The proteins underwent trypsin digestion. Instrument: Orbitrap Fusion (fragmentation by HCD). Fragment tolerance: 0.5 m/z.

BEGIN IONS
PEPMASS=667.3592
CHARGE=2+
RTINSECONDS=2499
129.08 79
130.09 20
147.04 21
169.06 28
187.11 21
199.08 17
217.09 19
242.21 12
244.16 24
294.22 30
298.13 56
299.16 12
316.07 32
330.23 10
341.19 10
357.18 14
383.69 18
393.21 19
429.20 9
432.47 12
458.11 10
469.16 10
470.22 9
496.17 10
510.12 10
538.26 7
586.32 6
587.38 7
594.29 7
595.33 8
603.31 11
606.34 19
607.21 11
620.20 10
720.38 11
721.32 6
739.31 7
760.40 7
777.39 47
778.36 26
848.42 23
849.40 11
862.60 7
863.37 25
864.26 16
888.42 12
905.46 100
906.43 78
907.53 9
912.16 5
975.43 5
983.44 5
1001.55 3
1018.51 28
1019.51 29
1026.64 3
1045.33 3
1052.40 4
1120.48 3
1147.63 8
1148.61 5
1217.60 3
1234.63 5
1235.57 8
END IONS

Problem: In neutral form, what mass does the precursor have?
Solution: 1332.704 Da, which is the difference m/z − 1.00728 multiplied by 2.

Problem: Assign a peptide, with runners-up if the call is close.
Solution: VSELGAGNGGVVFK
Probability: 99%

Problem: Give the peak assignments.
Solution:
- y1-H2O, 129.08
- y1, 147.04
- b2-H2O, 169.06
- b2, 187.11
- y2, 294.22
- b3-H2O, 298.13
- b3, 316.07
- y3, 393.21
- b4, 429.20
- b5-NH3, 469.16
- a7, 586.32
- y6, 606.34
- y7, 720.38
- y7 iso1, 721.32
- y8-NH3, 760.40
- y8, 777.39
- y8 iso1, 778.36
- y9, 848.42
- y9 iso1, 849.40
- y10-NH3, 888.42
- y10, 905.46
- y11-NH3, 1001.55
- y11, 1018.51
- y12, 1147.63
- y12 iso1, 1148.61
- y13-NH3, 1217.60
- y13, 1234.63

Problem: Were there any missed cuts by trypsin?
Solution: Missed cleavages: none.

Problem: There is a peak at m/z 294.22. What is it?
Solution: m/z 294.22: y2, the last 2 residues (FK), charge 1+.